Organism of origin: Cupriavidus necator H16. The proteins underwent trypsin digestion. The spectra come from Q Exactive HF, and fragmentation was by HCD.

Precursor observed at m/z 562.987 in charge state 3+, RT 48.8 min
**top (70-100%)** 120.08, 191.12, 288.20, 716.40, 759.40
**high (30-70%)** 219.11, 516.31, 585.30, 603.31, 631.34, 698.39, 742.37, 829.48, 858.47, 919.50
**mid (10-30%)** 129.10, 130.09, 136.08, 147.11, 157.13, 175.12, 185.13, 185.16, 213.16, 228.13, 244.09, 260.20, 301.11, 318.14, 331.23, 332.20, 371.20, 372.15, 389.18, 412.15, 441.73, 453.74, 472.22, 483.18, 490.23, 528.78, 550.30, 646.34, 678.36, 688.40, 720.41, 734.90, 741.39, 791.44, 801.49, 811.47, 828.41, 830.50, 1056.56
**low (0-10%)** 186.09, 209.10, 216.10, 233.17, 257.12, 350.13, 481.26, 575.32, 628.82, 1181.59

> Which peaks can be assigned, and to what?
129.10,y1-H2O
130.09,y1-NH3
136.08,immonium Y
147.11,y1
157.13,internal AI-CO
185.13,internal AI
185.16,internal LV-CO
186.09,internal GQ
213.16,internal LV
216.10,internal QD-CO
228.13,internal VQ
244.09,internal QD
257.12,internal GQA
260.20,y2
301.11,internal QDG
318.14,internal PYG
331.23,y3
371.20,y7-H2O^2
372.15,internal DGQA
389.18,internal PYGA
490.23,internal PYGAT
516.31,y5
575.32,a6
585.30,b6-H2O
603.31,b6
631.34,y6
688.40,a7
698.39,b7-H2O
716.40,b7
741.39,y7-H2O
742.37,y7-NH3
759.40,y7
801.49,a8
811.47,b8-H2O
829.48,b8
858.47,y8

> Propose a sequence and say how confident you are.
#1 IPYGATLLVQDGQAIK, 99%

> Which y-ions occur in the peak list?
y1, y2, y3, y5, y6, y7 and y8.

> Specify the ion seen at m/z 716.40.
The signal at m/z 716.40 corresponds to b7, namely the first 7 residues (IPYGATL), charge 1+.

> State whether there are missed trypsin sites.
None.

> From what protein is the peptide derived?
DNA-directed RNA polymerase subunit beta' (rpoC, Q0K607), residues 1004 to 1019.